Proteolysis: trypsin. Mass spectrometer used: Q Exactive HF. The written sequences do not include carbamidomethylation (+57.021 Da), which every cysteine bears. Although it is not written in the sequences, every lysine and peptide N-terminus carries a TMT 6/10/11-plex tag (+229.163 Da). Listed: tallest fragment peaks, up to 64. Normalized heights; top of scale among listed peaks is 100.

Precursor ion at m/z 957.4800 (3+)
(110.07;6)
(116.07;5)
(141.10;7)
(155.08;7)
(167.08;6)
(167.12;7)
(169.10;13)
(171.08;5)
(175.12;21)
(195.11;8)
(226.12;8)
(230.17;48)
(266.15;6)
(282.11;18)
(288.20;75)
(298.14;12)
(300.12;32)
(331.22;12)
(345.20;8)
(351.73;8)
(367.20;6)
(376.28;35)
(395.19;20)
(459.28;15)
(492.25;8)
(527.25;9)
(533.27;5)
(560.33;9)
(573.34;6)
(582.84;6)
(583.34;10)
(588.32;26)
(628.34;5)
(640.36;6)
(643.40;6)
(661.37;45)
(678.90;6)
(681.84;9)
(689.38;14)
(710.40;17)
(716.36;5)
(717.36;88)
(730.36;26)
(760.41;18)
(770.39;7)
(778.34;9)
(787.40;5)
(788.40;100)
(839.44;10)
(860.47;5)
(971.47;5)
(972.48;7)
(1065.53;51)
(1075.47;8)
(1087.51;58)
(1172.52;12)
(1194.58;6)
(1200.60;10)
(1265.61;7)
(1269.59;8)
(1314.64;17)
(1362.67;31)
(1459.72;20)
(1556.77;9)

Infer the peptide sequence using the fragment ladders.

Taking the precursor at m/z 957.4800 with its charge of 3+, we get a neutral mass of 2869.418 Da.

In the y series, reading runs from the C-terminus and begins at water plus a proton (19.018):
y1 175.12: +156.10 = R
y2 288.20: +113.08 = L/I
y ion 573.34: +285.14 = possibly E + R, or V + W (order not shown)
y ion 710.40: +137.06 = H
y ion 839.44: +129.04 = E
y ion 1065.53: +226.09 = possibly E + P (order not shown)
y ion 1194.58: +129.05 = E
y ion 1265.61: +71.03 = A
y ion 1362.67: +97.06 = P
y ion 1459.72: +97.05 = P
y ion 1556.77: +97.05 = P
Step from the final y ion to the whole peptide (MH+): 1313.66 = an open gap

b ladder from the N-terminus, baseline proton = 1.007:
b1 331.22: +330.21 = T with the terminal +229.16
b2 459.28: +128.06 = Q
b3 588.32: +129.04 = E
b4 717.36: +129.04 = E
b5 788.40: +71.04 = A
b7 972.48: +184.08 = possibly P + S (order not shown)
b8 1087.51: +115.03 = D
b9 1200.60: +113.09 = L/I
b10 1314.64: +114.04 = N

Reading, N- to C-terminus: TQEEA[gap 184.08]DLNPPPAE[gap 226.09]EH[gap 285.14]LR (unresolved stretches are given as masses). L is written for L/I.

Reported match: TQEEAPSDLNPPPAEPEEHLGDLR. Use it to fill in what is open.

184.08: PS, 184.085 by calculation
226.09: PE, 226.095 by calculation
285.14: LGD, 285.132 by calculation
Calculated mass 2869.393 Da; observed 2869.418 Da.

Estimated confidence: confident
Peaks accounted for: 788.40 [b5]; 717.36 [b4]; 288.20 [y2]; 1087.51 [b8]; 1065.53 [y9]; 230.17 [tag ion]; 300.12 [internal PSD]; 1362.67 [y12]; 730.36 [y13++]; 588.32 [b3]; 175.12 [y1]; 395.19 [internal PPAE]; 1459.72 [y13]; 760.41 [a5]; 282.11 [internal PSD-H2O]; 1314.64 [b10]; 710.40 [y6]; 459.28 [b2]; 169.10 [internal AP]; 298.14 [internal EAP]; 331.22 [b1]; 839.44 [y7]; 1200.60 [b9]; 560.33 [a3]; 527.25 [internal PSDLN]; 681.84 [y12++]; 1556.77 [y14]; 492.25 [internal PPPAE]; 195.11 [internal PP]; 972.48 [b7]; 1265.61 [y11]; 770.39 [b5-H2O]; 167.12 [internal PP-CO]; 141.10 [internal AP-CO]; 110.07 [immonium H]; 573.34 [y5]; 266.15 [internal PPA]; 1194.58 [y10]; 533.27 [y9++]